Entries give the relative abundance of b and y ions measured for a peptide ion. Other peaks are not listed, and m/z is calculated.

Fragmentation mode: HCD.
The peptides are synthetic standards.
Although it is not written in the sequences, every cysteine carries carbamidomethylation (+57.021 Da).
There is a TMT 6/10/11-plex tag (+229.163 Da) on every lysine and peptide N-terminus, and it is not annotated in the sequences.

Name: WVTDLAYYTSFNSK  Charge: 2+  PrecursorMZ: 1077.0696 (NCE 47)
	1078.577 ... 200 [b7]
	915.514 ... 1600 [b6]
	912.499 ... 200 [y6]
	844.477 ... 2200 [b5]
	811.451 ... 500 [y5]
	731.393 ... 9902 [b4]
	724.419 ... 500 [y4]
	616.366 ... 1200 [b3]
	577.351 ... 900 [y3]
	515.318 ... 3301 [b2]
	463.308 ... 1899 [y2]
	416.250 ... 10000 [b1]
	376.276 ... 2500 [y1]

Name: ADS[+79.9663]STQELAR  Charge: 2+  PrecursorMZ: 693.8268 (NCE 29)
	1212.535 ... 1300 [b9]
	1141.498 ... 1200 [b8]
	1086.446 ... 400 [y9]
	1028.413 ... 2300 [b7]
	971.419 ... 2700 [y8]
	899.371 ... 500 [b6]
	804.421 ... 6899 [y7]
	771.312 ... 500 [b5]
	717.389 ... 1200 [y6]
	616.341 ... 1400 [y5]
	583.233 ... 700 [b3]
	488.283 ... 1600 [y4]
	416.234 ... 10000 [b2]
	359.240 ... 4600 [y3]
	301.207 ... 2100 [b1]
	246.156 ... 1600 [y2]
	175.119 ... 6001 [y1]

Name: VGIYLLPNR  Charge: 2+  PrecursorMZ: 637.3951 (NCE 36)
	1099.671 ... 1100 [b8]
	945.552 ... 7700 [y8]
	888.576 ... 5898 [b6]
	775.492 ... 10000 [b5]
	662.407 ... 7300 [b4]
	612.383 ... 1100 [y5]
	499.344 ... 3101 [b3]
	386.260 ... 1700 [b2]
	386.215 ... 2300 [y3]
	329.239 ... 2600 [b1]
	289.162 ... 200 [y2]
	175.119 ... 3201 [y1]

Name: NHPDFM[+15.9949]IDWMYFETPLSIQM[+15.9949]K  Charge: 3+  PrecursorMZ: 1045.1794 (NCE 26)
	1438.781 ... 938 [y10]
	1291.713 ... 1562 [y9]
	1162.670 ... 3125 [y8]
	1061.623 ... 10000 [y7]
	1036.958 ... 5312 [b14++]
	987.456 ... 2188 [b6]
	986.434 ... 5625 [b13++]
	921.913 ... 2812 [b12++]
	851.486 ... 2812 [y5]
	848.378 ... 6562 [b11++]
	766.847 ... 8125 [b10++]
	764.454 ... 1250 [y4]
	701.327 ... 4688 [b9++]
	651.370 ... 3125 [y3]
	608.287 ... 2812 [b8++]
	581.839 ... 1875 [y8++]
	550.773 ... 625 [b7++]
	531.315 ... 7188 [y7++]
	523.311 ... 938 [y2]
	481.272 ... 1875 [b2]
	376.276 ... 1875 [y1]

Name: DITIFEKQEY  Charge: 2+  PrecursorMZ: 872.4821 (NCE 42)
	1286.683 ... 300 [y8]
	1185.635 ... 300 [y7]
	1072.551 ... 800 [y6]
	948.524 ... 1500 [b6]
	925.483 ... 800 [y5]
	819.481 ... 1899 [b5]
	796.440 ... 1300 [y4]
	781.945 ... 300 [b9++]
	717.424 ... 300 [b8++]
	672.413 ... 3701 [b4]
	653.395 ... 500 [b7++]
	559.329 ... 6802 [b3]
	458.281 ... 3401 [b2]
	345.197 ... 10000 [b1]
	182.081 ... 400 [y1]

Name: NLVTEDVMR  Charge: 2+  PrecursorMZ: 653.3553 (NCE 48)
	962.498 ... 100 [y8]
	901.483 ... 1500 [b6]
	849.413 ... 200 [y7]
	786.456 ... 400 [b5]
	750.345 ... 300 [y6]
	657.413 ... 600 [b4]
	649.297 ... 200 [y5]
	556.366 ... 2000 [b3]
	520.255 ... 800 [y4]
	457.297 ... 4500 [b2]
	405.228 ... 5098 [y3]
	344.213 ... 7798 [b1]
	306.159 ... 1400 [y2]
	175.119 ... 10000 [y1]

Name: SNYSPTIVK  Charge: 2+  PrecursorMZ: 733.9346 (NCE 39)
	1150.667 ... 500 [y8]
	1091.593 ... 1200 [b8]
	1036.624 ... 700 [y7]
	992.525 ... 2000 [b7]
	879.441 ... 2000 [b6]
	873.561 ... 1899 [y6]
	786.529 ... 5698 [y5]
	778.393 ... 100 [b5]
	689.476 ... 700 [y4]
	681.341 ... 5801 [b4]
	594.308 ... 4199 [b3]
	588.428 ... 1700 [y3]
	475.344 ... 5400 [y2]
	431.245 ... 5098 [b2]
	393.768 ... 100 [y5++]
	376.276 ... 10000 [y1]
	317.202 ... 3701 [b1]